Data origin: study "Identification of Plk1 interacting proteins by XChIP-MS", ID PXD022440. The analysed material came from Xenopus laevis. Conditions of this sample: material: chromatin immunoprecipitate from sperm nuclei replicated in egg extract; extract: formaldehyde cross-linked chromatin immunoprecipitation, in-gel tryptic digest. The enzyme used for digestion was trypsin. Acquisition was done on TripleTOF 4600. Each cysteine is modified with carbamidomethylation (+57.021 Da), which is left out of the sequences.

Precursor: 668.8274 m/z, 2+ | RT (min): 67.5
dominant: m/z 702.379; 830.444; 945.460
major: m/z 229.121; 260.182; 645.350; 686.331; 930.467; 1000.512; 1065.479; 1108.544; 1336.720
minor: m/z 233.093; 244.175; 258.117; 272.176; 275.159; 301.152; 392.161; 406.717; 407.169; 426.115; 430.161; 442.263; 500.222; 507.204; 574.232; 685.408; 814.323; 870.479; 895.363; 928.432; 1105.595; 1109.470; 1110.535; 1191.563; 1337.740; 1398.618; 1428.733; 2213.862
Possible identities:
1. DLYDQGGEQAIK (90%)
Modified residues: none | Formula: C57H89N15O22 | Theoretical neutral mass: 1335.6307 Da | Error: +7.2 ppm | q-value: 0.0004 | Precursor neutral mass: 1335.640 Da | Stretches of unproven order: D1-L2, G7-K12
Identified fragments: 702.379 y7, 945.460 y9, 830.444 y8, 1108.544 y10, 229.121 b2, 645.350 y6, 507.204 b4, 406.717 y8-H2O^2, 442.263 y4-NH3, 928.432 y9-NH3